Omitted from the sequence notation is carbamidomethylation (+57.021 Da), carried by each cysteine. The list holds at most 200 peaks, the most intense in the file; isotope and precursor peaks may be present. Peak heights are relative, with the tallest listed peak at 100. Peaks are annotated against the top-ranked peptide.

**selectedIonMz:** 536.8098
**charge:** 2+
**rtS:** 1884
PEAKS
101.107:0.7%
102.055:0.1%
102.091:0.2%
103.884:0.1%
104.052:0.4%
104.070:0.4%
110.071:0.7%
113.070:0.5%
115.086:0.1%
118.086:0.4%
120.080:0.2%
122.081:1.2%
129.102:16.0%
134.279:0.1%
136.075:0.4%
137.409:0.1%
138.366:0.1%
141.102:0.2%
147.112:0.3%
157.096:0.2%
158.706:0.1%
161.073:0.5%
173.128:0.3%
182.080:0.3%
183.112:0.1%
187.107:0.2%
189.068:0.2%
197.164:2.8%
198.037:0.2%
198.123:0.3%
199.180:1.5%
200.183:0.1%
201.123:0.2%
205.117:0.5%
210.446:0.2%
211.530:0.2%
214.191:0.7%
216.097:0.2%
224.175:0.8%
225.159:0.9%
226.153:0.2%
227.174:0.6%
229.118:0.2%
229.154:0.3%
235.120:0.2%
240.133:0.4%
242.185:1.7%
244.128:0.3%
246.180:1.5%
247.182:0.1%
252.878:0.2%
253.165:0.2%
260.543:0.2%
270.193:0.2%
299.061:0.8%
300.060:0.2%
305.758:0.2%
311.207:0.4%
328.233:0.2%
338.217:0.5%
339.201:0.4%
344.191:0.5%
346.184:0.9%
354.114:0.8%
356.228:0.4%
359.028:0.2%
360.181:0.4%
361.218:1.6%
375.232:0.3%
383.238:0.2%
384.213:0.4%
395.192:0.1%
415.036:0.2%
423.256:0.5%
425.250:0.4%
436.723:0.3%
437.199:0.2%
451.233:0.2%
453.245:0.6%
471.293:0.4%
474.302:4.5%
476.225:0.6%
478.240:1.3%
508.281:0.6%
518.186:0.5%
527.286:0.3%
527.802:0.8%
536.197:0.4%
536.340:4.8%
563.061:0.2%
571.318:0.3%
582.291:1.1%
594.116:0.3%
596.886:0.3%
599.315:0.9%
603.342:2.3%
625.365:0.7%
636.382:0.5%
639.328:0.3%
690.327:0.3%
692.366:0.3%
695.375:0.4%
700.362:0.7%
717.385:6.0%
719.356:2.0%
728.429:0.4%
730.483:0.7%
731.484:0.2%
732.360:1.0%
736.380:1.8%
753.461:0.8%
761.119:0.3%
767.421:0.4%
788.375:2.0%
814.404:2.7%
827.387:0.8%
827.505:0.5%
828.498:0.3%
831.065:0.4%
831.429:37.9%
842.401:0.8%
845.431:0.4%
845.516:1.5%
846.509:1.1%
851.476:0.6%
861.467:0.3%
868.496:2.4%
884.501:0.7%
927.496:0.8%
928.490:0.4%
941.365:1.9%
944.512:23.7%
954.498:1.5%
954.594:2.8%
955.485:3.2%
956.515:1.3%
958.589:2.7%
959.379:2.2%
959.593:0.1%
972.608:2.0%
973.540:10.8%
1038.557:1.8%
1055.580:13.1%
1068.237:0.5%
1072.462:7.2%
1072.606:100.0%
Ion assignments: 118.086 [y1 +V], 205.117 [y2 +S], 361.218 [y3 +R], 474.302 [y4 +I], 603.342 [y5 +E], 717.385 [y6 +N], 831.429 [y7 +N], 944.512 [y8 +I], 242.185 [b2 +KI], 356.228 [b3 +N], 599.315 [b5 +NE], 868.496 [b7 +IR], 187.107 [y2-18], 344.191 [y3-17], 700.362 [y6-17], 814.404 [y7-17], 224.175 [b2-18], 225.159 [b2-17], 338.217 [b3-18], 339.201 [b3-17], 453.245 [b4-17], 582.291 [b5-17], 695.375 [b6-17], 851.476 [b7-17], 101.107 [a1], 214.191 [a2], 328.233 [a3], 571.318 [a5], 527.802 [parent-18^2+], 1072.606 [parent], 102.055 [immonium E]
Matches:
* KINNEIRSV 0.99
Calculated mass: 1071.6037 Da | Explained intensity: 62% | Bond coverage: 8 of 8 | Measured neutral mass: 1071.605 Da | Order not fixed by the main ion series: none

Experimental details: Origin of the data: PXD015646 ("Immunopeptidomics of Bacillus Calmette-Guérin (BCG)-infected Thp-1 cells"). Recorded for this sample: organism: Homo sapiens infected with Mycobacterium bovis BCG; strain: THP-1; material: macrophage-like cells (PMA-differentiated); treatment: infection with BCG-GFP; extract: HLA class I-bound peptides (W6/32 immunoprecipitation); fraction: pooled odd HPLC fractions. Protease treatment was omitted before the peptides were measured. The mass spectrometer used for acquisition was Orbitrap Fusion Lumos.